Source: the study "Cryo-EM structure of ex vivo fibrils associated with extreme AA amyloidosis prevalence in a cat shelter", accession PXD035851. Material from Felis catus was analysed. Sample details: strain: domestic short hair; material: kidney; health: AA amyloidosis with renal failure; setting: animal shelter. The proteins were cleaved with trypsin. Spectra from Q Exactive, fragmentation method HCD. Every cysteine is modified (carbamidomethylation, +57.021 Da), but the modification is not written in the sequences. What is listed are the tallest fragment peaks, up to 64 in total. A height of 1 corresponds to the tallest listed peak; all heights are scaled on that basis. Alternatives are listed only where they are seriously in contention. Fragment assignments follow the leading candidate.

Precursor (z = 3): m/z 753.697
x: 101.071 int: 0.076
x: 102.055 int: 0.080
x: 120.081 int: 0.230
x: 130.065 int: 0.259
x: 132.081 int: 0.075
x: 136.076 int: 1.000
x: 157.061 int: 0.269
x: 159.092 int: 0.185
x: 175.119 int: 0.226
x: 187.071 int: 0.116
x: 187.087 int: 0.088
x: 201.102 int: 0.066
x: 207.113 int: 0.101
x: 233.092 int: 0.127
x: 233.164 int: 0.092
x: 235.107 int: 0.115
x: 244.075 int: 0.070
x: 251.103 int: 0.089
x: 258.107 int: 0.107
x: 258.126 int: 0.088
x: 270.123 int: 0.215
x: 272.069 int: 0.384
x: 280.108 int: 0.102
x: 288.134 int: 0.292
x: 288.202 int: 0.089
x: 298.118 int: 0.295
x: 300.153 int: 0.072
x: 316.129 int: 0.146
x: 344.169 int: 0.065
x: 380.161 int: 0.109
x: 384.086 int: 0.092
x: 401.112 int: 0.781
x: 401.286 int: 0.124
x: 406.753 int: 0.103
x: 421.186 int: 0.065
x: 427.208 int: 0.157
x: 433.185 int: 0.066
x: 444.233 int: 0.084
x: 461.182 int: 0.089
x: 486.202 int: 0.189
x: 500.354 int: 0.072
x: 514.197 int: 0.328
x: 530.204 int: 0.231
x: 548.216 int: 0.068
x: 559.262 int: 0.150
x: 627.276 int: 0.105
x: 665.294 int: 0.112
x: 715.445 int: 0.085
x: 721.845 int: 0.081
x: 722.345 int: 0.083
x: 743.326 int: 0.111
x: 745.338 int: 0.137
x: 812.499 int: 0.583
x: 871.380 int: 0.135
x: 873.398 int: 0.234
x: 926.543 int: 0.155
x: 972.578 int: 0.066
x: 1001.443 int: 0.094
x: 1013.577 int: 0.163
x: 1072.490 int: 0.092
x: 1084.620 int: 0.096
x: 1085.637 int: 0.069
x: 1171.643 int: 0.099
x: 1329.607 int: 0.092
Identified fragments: 175.12 is y1 +R; 288.20 is y2 +L; 401.29 is y3 +L; 500.35 is y4 +V; 715.45 is y6 +SQ; 812.50 is y7 +P; 406.75 is y7++; 926.54 is y8 +N; 1013.58 is y9 +S; 1084.62 is y10 +A; 1171.64 is y11 +S; 272.07 is b2 +CQ(-nh3); 401.11 is b3 +E; 514.20 is b4 +I; 627.28 is b5 +L; 384.09 is b3-NH3; 244.08 is a2; 486.20 is a4; 101.07 is immonium Q; 102.06 is immonium E
Hits: {"CQ(-nh3)EILSVDCSASNPSQVLLR": 0.75}